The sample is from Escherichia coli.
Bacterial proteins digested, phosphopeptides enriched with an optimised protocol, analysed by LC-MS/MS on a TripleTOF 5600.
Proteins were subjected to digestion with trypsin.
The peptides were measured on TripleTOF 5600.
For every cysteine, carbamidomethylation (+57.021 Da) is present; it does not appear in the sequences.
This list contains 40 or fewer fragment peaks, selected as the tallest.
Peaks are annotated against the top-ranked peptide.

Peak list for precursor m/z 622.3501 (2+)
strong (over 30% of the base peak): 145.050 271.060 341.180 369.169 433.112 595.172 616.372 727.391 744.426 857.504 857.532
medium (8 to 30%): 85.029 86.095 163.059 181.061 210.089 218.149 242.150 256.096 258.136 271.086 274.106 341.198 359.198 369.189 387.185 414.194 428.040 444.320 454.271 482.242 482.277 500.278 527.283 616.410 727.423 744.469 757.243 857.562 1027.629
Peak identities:
* 218.149 = y2
* 444.320 = y4
* 616.372 = y6
* 744.426 = y7
* 857.504 = y8
* 1027.629 = y10
* 274.106 = b3
* 387.185 = b4
* 500.278 = b5
* 727.391 = y7-NH3
* 256.096 = b3-H2O
* 369.169 = b4-H2O
* 86.095 = imm. L/I
Peptide candidates:
1. ESGIIQGDLIAK, probability 99%
Modifications: none
Formula: C54H94N14O19
Theoretical neutral mass: 1242.6820 Da
Mass error: +3.0 ppm
From protein: D-galactose/methyl-galactoside binding periplasmic protein MglB (mglB, P0AEE5)
Residues: 137-148
Protein's organism: Escherichia coli